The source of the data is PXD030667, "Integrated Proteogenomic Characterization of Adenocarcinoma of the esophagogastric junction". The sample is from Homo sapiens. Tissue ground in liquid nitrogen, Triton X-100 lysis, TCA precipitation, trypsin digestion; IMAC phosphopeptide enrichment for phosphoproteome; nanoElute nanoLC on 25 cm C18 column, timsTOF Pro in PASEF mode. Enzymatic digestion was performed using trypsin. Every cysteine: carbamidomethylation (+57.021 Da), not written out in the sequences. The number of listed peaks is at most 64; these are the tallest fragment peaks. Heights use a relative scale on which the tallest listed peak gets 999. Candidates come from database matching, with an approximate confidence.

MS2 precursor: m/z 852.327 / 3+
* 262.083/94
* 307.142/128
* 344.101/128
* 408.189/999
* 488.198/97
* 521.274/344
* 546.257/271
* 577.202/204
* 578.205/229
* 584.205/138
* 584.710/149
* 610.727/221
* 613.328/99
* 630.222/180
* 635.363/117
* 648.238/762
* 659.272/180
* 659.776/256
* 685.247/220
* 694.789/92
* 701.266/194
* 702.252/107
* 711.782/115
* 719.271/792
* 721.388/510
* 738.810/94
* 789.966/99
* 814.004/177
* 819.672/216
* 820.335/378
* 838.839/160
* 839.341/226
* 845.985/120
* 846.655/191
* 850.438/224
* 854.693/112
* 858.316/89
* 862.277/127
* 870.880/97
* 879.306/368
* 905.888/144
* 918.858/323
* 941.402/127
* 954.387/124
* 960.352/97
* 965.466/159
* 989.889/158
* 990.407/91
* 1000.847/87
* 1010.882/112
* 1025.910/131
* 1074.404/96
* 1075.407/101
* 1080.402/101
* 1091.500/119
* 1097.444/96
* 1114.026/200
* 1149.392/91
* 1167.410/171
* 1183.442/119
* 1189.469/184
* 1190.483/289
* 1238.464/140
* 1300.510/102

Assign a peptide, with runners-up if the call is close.
GGSCSQAACSNSAQGS(ph)DESLITCK
ID confidence: 99%
Alternatives: none

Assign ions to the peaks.
mz,ion
307.14,y2
408.19,y3
521.27,y4
721.39,y6
850.44,y7
965.47,y8
1189.47,y10
659.27,y11++
694.79,y12++
838.84,y15++
918.86,y16++
954.39,y17++
989.89,y18++
1097.44,y20++
577.20,b6
648.24,b7
719.27,b8
879.31,b9
1167.41,b12
1238.46,b13
1091.50,y10-H3PO4
546.26,y10-H3PO4++
1300.51,y11-NH3
344.10,b4-H2O
630.22,b7-H2O
701.27,b8-H2O
702.25,b8-NH3
862.28,b9-NH3
1149.39,b12-H2O
819.67,parent-H3PO4+++
846.66,parent-NH3+++
262.08,int(TC)
659.78,y11++ 13C
839.34,y15++ 13C

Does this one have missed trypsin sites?
The peptide contains none.

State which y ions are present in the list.
y2, y3, y4, y6, y7, y8, y10, y11, y12, y15, y16, y17, y18 and y20.

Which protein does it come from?
HLA class I histocompatibility antigen, C alpha chain (HLA-C, P10321), residues 342 to 365.

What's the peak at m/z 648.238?
What appears at m/z 648.238 is b7, namely the first 7 residues (GGSCSQA), charge 1+.